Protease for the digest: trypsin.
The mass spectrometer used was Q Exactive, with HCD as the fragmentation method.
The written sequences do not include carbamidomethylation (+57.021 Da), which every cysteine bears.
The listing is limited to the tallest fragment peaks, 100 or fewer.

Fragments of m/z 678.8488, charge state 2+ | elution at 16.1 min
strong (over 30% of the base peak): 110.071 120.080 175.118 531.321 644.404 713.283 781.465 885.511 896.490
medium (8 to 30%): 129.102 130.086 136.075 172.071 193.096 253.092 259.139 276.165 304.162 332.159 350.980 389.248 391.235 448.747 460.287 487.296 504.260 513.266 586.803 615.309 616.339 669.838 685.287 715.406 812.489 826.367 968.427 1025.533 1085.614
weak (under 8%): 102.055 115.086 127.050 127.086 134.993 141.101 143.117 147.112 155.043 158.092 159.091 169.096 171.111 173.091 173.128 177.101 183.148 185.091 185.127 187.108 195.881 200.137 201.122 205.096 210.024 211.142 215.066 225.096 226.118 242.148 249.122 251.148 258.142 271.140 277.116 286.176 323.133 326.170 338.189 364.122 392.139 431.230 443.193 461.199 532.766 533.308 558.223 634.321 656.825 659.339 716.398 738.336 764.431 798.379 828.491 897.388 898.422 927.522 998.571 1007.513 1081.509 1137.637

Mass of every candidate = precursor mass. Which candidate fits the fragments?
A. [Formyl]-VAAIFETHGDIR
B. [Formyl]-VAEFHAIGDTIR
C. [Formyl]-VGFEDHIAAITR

C ([Formyl]-VGFEDHIAAITR). b and y ions that find a matching peak: 3 for A, 3 for B and 19 for C.

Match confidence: 90%
Explained peaks: y1 175.118, y2 276.165, y3 389.248, y4 460.287, y5 531.321, y6 644.404, y7 781.465, y7++ 391.235, y8 896.490, y8++ 448.747, y9 1025.533, y9++ 513.266, y10++ 586.803, y11++ 615.309, b2 185.091, b3 332.159, b4 461.199, b6 713.283, b7 826.367, y1-NH3 158.092, y2-NH3 259.139, y7-NH3 764.431, y9-H2O 1007.513, y9-H2O++ 504.260, b4-H2O 443.193, a3 304.162, a6 685.287, parent-H2O++ 669.838, internal-GF-CO 177.101, internal-IA 185.127, internal-GF 205.096, internal-DH-CO 225.096, internal-FE-CO 249.122, internal-HI 251.148, internal-DH 253.092, internal-FE 277.116, internal-AIT 286.176, imm E 102.055, imm H 110.071, imm F 120.080